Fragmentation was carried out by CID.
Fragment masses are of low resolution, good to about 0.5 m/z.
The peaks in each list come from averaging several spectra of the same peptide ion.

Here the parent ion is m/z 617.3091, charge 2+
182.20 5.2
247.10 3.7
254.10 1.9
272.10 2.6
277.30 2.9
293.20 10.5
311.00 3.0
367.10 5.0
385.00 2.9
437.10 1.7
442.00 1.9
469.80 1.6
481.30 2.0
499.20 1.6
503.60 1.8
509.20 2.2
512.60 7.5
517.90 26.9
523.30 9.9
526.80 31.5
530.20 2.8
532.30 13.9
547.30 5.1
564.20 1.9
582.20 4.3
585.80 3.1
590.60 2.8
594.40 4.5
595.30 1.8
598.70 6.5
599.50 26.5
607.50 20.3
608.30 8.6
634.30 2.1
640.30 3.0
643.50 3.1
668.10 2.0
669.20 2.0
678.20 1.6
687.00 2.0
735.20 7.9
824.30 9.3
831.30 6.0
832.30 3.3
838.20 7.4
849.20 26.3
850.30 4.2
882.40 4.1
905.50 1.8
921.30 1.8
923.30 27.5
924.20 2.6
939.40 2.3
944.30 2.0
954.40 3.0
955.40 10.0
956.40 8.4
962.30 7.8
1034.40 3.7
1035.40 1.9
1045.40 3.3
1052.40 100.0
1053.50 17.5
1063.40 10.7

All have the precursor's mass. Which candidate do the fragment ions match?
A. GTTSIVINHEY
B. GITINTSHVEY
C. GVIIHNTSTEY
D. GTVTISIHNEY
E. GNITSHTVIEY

Candidate B, GITINTSHVEY. Matches among the b and y ions: 5 for A, 18 for B, 8 for C, 5 for D and 6 for E.

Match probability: 99%
Annotation: b3+ 272.10, y2+ 311.00, b4-H2O+ 367.10, b4+ 385.00, b5-H2O+ 481.30, b5+ 499.20, y9-H2O++ 523.30, b10++ 526.80, y9++ 532.30, b6-H2O+ 582.20, y5+ 634.30, b7-H2O+ 669.20, y6+ 735.20, b8+ 824.30, y7-H2O+ 831.30, y7+ 849.20, y7+ isotope 850.30, b9+ 923.30, b9+ isotope 924.20, y8-H2O+ 944.30, y8+ 962.30, b10-H2O+ 1034.40, y9-H2O+ 1045.40, b10+ 1052.40, b10+ isotope 1053.50, y9+ 1063.40